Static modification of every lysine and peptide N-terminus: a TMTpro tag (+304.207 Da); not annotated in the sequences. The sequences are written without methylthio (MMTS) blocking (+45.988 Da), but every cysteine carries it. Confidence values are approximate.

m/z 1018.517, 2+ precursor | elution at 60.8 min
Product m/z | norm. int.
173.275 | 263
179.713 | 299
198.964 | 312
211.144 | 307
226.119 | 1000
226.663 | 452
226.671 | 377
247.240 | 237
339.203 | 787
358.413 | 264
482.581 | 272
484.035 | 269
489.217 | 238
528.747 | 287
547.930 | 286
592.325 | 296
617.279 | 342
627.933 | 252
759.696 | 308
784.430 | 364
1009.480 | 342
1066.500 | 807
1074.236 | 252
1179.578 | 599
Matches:
1. EGTDSSQGIPQLVSNIS	65%
Marked peaks:
* 592.325 = b3
* 1009.480 = b7
* 1066.500 = b8
* 1179.578 = b9
* 339.203 = internal IPQ

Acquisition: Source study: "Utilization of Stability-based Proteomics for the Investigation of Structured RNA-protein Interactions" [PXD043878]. This sample is of Homo sapiens origin. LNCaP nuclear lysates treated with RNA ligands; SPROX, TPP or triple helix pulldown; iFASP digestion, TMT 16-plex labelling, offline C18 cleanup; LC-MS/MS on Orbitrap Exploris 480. The sample: strain: LNCaP; material: nuclear lysate. The proteins were cleaved with trypsin. The spectra come from Orbitrap Exploris 480, and fragmentation was by HCD.